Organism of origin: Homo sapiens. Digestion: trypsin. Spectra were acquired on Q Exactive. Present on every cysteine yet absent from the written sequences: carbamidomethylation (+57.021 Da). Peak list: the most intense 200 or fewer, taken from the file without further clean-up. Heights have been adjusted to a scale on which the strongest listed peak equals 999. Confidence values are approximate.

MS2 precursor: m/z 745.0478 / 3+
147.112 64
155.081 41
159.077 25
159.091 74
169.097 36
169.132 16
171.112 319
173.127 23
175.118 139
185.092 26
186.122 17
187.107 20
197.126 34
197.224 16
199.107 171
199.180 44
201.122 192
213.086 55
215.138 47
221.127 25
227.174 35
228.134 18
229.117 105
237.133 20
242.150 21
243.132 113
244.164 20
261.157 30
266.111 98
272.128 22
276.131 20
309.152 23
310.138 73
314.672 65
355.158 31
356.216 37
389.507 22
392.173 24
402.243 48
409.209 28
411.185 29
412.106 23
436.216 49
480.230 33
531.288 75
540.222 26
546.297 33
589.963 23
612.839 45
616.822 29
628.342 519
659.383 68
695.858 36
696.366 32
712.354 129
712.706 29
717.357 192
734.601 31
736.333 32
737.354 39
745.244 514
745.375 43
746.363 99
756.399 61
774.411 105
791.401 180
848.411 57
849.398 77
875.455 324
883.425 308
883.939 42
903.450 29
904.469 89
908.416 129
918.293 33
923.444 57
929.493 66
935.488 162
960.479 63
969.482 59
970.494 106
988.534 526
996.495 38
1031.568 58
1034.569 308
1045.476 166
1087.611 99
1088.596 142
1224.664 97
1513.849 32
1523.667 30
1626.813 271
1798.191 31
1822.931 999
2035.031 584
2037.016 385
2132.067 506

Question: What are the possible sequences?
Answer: TPPDPVN[Deamidated]GMVHVITDIQVGSR
Confidence: 0.98
Alternatives: none

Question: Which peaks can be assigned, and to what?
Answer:
ion	m/z
y1	175.12
y5	546.30
y6	659.38
y7	774.41
y8	875.46
y9	988.53
y10	1087.61
y11	1224.66
y11^2	612.84
y14^2	756.40
y15	1626.81
y17	1822.93
y18^2	969.48
y19	2035.03
y20	2132.07
b2	199.11
b4	411.19
y17-17^2	903.45
y18-18^2	960.48
a2	171.11
internal PV-28	169.13
internal PD-28	185.09
internal PV	197.13
internal DI-28	201.12
internal PD	213.09
internal IT	215.14
internal QV	228.13
internal DI	229.12
internal VH	237.13
internal IQ	242.15
internal PPD	310.14
internal PDPV	409.21

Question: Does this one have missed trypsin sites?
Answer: None were missed.

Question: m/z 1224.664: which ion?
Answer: The peak at m/z 1224.664 is the ion y11, which here means the last 11 residues (HVITDIQVGSR), charge 1+.